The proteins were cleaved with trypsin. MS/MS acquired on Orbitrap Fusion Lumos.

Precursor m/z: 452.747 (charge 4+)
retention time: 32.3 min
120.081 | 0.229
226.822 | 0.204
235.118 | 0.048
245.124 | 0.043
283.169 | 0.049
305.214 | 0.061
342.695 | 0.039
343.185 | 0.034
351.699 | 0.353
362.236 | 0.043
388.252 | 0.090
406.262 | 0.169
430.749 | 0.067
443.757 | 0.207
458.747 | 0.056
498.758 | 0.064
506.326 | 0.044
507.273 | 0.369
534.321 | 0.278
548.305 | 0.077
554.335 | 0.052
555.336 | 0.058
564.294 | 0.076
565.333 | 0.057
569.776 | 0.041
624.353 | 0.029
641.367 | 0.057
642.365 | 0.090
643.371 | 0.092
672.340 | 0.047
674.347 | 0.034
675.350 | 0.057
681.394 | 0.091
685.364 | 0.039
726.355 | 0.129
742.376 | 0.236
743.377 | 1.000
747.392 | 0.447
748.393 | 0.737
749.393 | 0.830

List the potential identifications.
(tmtpro)-TQFNPVDHPHRR (99%)

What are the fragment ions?
y8++ 507.27
y5++ 351.70
b2 534.32
imm F 120.08
b1 406.26
b3 681.39
y4-NH3 548.31
y9++ 564.29
y8-NH3++ 498.76
intact tag 305.21
y4 565.33
y7++ 458.75
y4++ 283.17
a2 506.33
y5-NH3 685.36
y5-NH3++ 343.19

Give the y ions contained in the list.
y4, y5, y7, y8 and y9.